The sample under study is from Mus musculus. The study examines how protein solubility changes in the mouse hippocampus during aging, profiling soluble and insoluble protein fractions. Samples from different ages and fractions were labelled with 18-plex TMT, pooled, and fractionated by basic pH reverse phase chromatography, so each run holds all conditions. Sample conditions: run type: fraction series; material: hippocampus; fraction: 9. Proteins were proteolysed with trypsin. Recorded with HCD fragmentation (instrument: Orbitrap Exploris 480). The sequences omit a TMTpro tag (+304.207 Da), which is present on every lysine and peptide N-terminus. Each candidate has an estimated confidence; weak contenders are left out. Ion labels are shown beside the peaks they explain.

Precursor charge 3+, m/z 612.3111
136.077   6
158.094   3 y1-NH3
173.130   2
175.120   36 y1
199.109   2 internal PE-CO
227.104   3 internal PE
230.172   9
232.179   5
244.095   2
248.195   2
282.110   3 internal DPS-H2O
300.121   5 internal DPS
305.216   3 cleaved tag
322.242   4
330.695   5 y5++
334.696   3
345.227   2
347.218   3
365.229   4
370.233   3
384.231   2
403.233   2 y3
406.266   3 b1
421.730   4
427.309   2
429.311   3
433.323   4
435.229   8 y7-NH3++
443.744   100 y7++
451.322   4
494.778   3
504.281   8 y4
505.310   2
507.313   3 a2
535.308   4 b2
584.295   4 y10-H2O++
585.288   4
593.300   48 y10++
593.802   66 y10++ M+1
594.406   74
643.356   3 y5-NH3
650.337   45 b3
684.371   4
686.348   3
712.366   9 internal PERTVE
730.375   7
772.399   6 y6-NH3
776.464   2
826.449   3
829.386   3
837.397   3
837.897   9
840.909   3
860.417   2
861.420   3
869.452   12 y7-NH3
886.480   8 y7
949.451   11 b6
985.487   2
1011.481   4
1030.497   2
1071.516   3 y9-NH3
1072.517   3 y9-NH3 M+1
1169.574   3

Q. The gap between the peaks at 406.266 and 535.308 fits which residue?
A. The residue mass of glutamate (E) is 129.043, which matches the gap of 129.042.

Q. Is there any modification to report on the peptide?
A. No modification to report.

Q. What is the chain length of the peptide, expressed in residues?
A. 13 residues long.

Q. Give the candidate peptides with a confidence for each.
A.
- TEDPSDPERTVER, confident

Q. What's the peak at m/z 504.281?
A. That's y4 at m/z 504.281, in other words the last 4 residues (TVER), charge 1+.

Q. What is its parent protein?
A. Ryanodine receptor 2 (Ryr2, E9Q401), residues 3537 to 3549.

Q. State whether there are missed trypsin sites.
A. 1 skipped, after R9.